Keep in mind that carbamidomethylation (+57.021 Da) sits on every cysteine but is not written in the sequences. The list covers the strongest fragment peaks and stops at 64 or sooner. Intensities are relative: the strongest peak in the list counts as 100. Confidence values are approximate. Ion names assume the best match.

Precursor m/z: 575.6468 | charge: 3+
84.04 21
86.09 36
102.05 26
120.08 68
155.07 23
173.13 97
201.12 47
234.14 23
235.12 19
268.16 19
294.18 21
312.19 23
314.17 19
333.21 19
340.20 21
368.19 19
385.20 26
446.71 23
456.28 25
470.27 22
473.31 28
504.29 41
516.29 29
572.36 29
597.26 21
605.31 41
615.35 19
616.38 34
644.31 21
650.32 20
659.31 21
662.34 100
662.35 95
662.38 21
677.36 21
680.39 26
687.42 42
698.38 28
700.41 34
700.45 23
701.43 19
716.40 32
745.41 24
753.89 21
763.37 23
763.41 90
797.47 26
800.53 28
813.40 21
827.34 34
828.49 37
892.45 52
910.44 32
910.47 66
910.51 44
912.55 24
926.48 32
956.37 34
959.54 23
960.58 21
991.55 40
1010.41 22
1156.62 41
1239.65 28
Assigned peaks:
m/z 234.14: y2 +SK
m/z 504.29: y5 +GNV
m/z 662.35: y7 +GT
m/z 763.41: y8 +T
m/z 910.47: y9 +F
m/z 1156.62: y11 +FV
m/z 716.40: b7
m/z 892.45: y9-H2O
m/z 991.55: y10-H2O
m/z 1239.65: y12-H2O
m/z 677.36: y13-NH3++
m/z 797.47: b8-H2O
m/z 173.13: a2
m/z 86.09: immonium L/I
Best match: SIGPLTFVFTGTGNVSK [0.90]
Mods: none; Error: +2.4 ppm; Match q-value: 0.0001

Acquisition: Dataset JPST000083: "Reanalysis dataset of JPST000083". The material is from Homo sapiens. Sample conditions: strain: 414C2 induced pluripotent stem cell line; material: cells. Proteins were digested with trypsin. The instrument was TripleTOF 5600.